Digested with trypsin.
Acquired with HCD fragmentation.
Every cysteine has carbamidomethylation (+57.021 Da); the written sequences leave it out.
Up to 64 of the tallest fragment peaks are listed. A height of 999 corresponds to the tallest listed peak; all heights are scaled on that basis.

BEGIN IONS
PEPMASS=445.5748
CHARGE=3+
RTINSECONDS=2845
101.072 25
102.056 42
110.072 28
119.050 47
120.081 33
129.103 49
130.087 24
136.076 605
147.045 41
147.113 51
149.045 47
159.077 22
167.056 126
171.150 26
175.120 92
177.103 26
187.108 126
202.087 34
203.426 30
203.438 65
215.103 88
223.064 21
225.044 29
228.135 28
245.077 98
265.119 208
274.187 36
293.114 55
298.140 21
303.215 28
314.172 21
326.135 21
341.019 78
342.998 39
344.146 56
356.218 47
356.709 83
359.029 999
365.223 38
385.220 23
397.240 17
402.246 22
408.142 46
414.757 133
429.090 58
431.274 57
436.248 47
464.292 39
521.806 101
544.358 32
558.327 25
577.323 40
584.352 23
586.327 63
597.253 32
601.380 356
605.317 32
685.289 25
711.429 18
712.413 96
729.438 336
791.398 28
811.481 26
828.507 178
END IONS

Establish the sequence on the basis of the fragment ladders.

The uncharged mass of the precursor at m/z 445.5748 (3+) is 1333.703 Da.

y ions read from the C-terminal end; the starting point is water plus a proton (19.018):
y1 175.120: +156.102 = R
y2 303.215: +128.095 = K
y3 431.274: +128.059 = Q
y4 544.358: +113.084 = L/I
y5 601.380: +57.022 = G
y6 729.438: +128.058 = Q
y7 828.507: +99.069 = V
MH+ - last y ion: 506.20 = a gap (residues unknown)

b-ion ladder, read starting at the N-terminus, from a single proton (1.007):
b2 293.114: +292.107 = tentatively E + Y, order unknown
b3 408.142: +115.028 = D

The complement of y 828.507 lies 99.07 from b 408.142: V

Combined: [292.107]DVVQGLQKR. These steps give only the mass of each gap. I and L are not distinguished.

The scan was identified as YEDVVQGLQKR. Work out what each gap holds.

The gap of 292.107 is YE, calculated 292.106.
Whole peptide: calculated 1333.699 Da, measured 1333.703.

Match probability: 0.99
Peaks accounted for: 101.072: imm. Q, 102.056: imm. E, 136.076: imm. Y, 175.120: y1, 187.108: internal-DV-28, 215.103: internal-DV, 228.135: internal-VQ, 245.077: internal-ED, 265.119: a2, 293.114: b2, 303.215: y2, 314.172: internal-DVV, 326.135: internal-EDV-18, 344.146: internal-EDV, 356.709: y6-17(2+), 365.223: y6(2+), 408.142: b3, 414.757: y7(2+), 431.274: y3, 464.292: y8(2+), 521.806: y9(2+), 544.358: y4, 577.323: y10-18(2+), 584.352: y5-17, 586.327: y10(2+), 601.380: y5, 712.413: y6-17, 729.438: y6, 811.481: y7-17, 828.507: y7